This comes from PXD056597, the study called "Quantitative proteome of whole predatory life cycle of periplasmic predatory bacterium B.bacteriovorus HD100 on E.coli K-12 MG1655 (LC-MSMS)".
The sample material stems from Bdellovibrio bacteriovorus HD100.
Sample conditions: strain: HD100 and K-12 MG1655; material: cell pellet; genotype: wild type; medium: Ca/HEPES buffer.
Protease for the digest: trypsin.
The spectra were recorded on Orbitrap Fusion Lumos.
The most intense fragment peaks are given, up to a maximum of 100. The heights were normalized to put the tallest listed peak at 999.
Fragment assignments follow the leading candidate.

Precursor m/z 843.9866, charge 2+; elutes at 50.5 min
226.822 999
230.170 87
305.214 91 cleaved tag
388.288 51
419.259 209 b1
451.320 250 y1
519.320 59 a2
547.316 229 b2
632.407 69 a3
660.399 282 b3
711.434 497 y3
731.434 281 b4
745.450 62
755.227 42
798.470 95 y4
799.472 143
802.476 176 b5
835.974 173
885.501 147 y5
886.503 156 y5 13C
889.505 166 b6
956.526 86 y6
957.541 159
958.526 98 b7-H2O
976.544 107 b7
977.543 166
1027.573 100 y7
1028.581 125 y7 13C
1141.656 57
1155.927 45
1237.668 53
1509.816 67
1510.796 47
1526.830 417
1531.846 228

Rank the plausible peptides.
(+304.21)-NQLAASSPYK(+304.21) (0.99)

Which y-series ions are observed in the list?
y1, y3, y4, y5, y6 and y7.

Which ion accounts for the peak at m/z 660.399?
m/z 660.399 is identified as b3, representing the first 3 residues (NQL), charge 1+.

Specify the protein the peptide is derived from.
Succinate-semialdehyde dehydrogenase (NADP+) (gabD, Q6MLS9), residues 105 to 114.